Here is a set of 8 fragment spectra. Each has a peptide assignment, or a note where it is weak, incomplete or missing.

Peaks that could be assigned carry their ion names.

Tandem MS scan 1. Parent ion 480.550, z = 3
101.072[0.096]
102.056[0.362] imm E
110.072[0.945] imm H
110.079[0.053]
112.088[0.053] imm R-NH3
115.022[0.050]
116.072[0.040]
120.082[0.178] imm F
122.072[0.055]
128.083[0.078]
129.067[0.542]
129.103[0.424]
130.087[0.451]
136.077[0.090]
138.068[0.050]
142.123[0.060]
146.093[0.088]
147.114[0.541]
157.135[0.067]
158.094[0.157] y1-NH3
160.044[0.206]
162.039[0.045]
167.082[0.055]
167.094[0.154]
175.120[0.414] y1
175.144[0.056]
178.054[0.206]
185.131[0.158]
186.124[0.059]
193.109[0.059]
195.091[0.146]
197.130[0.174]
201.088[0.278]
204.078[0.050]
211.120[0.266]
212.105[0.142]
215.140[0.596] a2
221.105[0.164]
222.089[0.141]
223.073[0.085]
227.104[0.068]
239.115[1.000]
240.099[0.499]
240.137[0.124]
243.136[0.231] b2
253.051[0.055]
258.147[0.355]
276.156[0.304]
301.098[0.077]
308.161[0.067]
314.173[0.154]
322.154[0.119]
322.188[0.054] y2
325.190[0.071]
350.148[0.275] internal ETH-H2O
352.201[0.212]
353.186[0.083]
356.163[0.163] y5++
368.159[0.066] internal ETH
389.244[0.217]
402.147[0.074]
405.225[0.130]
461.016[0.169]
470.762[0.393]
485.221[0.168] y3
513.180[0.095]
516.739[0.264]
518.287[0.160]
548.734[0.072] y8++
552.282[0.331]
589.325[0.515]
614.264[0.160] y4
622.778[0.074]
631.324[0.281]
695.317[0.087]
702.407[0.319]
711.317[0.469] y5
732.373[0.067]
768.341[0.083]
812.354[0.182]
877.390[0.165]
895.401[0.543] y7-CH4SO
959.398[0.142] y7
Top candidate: LETHM[+15.9949]TPEM[+31.9898]FR
Certainty: 0.75

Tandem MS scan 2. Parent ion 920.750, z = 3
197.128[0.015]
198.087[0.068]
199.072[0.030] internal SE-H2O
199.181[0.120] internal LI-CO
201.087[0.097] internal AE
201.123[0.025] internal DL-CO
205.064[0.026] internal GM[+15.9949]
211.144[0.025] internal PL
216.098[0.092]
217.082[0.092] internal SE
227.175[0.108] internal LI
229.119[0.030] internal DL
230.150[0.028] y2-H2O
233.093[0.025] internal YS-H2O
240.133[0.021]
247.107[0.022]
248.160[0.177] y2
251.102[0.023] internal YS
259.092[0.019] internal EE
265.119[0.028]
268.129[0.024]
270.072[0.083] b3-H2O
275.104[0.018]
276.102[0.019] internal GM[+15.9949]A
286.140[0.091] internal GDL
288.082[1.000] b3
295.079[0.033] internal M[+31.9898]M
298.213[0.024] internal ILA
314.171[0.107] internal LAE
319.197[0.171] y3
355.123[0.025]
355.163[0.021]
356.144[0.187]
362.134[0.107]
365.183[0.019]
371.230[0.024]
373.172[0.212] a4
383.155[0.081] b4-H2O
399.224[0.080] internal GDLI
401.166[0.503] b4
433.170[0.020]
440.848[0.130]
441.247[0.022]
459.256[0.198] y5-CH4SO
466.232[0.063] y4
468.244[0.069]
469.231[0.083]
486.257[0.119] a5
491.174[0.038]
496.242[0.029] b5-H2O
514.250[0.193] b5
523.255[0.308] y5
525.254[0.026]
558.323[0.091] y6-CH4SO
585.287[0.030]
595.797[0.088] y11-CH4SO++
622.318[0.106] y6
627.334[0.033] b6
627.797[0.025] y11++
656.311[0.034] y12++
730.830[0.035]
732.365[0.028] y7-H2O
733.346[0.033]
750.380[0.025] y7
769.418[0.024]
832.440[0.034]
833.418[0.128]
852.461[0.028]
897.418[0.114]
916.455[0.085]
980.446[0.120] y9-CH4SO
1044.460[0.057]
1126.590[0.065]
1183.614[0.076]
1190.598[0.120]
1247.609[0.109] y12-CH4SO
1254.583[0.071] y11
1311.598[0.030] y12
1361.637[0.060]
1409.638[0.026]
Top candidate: DGDLILAEYSEENGPLM[+31.9898]MQVGM[+15.9949]ATK
Certainty: 0.45
Also possible: DGDLILAEYSEENGPLMM[+31.9898]QVGM[+15.9949]ATK (0.45)

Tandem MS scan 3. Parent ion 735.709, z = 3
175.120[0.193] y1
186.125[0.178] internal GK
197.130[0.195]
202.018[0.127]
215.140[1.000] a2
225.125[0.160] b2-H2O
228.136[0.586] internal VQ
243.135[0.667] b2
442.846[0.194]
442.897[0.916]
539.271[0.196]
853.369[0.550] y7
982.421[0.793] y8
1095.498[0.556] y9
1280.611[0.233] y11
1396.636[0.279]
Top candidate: ELVQNLLDGKIEAEDFTS[+27.9949]R
Certainty: 0.25
Also possible: ELVQNLLDGKIEAEDFT[+27.9949]SR (0.10)

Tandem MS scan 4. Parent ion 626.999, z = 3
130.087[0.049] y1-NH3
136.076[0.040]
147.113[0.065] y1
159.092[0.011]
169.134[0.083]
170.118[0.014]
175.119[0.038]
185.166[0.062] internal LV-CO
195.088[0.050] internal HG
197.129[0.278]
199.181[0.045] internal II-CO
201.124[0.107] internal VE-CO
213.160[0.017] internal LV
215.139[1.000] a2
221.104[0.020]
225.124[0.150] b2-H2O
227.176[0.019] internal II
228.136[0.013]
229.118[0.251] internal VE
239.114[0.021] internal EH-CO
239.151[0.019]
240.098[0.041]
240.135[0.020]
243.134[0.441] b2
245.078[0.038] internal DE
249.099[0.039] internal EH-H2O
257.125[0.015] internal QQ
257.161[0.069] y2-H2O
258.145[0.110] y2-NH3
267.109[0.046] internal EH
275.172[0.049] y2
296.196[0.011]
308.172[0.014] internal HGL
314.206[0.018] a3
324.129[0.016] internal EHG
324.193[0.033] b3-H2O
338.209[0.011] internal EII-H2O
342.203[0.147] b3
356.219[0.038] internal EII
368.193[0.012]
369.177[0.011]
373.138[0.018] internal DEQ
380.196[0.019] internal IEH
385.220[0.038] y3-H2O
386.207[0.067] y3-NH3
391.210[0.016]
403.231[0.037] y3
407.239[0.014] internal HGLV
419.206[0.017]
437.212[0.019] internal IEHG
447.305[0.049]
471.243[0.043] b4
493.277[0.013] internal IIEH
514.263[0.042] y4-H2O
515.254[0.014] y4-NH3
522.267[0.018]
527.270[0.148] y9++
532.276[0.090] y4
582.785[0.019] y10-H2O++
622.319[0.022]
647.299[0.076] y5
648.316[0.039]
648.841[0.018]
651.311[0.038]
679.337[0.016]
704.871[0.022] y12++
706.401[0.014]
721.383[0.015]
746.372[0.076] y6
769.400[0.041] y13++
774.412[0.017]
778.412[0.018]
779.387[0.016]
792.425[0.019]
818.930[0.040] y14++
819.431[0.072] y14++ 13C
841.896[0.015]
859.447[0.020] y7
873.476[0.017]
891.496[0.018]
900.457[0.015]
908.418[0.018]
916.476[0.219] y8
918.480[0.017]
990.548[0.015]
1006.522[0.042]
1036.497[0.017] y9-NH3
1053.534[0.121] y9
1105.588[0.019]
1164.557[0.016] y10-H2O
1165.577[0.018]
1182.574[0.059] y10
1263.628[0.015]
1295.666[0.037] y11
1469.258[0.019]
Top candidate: [+42.0106]-SLVEIIEHGLVDEQQK
Certainty: 0.90
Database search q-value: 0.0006
Organism: Homo sapiens
Stretches of unproven order: S1-L2

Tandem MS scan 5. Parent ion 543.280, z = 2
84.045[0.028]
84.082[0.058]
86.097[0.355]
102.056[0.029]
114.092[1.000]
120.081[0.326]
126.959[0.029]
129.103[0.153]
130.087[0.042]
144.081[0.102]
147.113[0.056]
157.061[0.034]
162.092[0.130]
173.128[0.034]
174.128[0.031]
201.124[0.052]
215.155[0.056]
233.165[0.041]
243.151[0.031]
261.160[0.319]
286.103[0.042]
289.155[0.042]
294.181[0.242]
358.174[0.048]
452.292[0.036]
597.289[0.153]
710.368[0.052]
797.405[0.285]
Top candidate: unidentified

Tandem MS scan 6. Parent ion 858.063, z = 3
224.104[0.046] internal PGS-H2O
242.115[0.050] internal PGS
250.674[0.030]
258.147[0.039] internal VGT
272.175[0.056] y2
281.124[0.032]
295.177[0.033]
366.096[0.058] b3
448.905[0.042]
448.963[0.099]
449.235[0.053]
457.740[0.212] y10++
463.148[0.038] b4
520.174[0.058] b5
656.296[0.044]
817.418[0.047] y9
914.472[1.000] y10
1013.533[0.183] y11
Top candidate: VDC[+47.9847]PGPGSGAEGSGPGSVVPGSSGVGTPR
Certainty: 0.40

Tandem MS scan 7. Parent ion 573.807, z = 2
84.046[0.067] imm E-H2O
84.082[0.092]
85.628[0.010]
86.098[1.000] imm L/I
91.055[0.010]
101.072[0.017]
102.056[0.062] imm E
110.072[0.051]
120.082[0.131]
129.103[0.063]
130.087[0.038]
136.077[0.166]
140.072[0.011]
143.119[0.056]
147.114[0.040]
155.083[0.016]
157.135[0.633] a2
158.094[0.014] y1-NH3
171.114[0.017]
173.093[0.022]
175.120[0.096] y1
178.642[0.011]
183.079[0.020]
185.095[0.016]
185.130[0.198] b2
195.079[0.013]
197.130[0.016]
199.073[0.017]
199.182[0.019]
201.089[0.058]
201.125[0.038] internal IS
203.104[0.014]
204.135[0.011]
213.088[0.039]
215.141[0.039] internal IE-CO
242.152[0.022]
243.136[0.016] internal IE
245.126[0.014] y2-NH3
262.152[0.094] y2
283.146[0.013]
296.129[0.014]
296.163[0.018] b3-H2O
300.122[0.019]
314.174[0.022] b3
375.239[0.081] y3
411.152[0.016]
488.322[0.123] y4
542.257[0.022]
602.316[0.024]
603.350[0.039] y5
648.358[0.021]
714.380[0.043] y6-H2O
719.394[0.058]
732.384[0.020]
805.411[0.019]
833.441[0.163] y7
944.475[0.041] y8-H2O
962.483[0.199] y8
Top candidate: AIETT[+27.9949]DIISR
Certainty: 0.85
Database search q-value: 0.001
Organism: Homo sapiens
Stretches of unproven order: A1-I2, T4-T5

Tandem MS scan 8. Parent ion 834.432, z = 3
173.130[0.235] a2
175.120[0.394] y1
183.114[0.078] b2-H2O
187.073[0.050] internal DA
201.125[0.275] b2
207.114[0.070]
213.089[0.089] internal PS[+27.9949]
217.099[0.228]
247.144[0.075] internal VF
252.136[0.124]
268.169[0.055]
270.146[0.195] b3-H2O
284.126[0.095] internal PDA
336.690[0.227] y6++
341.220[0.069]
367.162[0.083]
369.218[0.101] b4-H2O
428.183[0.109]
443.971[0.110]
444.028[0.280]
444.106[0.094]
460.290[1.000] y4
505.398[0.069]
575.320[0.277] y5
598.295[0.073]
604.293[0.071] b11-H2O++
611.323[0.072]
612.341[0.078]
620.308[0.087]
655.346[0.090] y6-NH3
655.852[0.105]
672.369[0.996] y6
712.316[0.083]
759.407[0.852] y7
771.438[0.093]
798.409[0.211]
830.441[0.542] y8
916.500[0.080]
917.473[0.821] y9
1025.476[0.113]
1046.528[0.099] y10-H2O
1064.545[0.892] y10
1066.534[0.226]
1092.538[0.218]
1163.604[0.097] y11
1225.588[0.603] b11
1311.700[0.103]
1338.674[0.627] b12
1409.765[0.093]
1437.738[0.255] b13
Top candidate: VTSVVFHPS[+27.9949]QDLVFSASPDATIR
Certainty: 0.50

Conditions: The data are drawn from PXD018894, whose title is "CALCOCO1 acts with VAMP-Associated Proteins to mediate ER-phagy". The sample was taken from Homo sapiens. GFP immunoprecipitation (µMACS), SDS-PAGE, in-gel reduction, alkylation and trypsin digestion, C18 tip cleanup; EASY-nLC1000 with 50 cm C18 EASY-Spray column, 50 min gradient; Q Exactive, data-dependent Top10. Experimental condition: strain: Flp-In T-REx HEK293; material: cell lysate; genotype: stable expression of EGFP-CALCOCO1; treatment: bait: EGFP-CALCOCO1; extract: GFP immunoprecipitate. Cleavage enzyme: trypsin. Fragmentation was carried out by HCD, with Q Exactive as the instrument.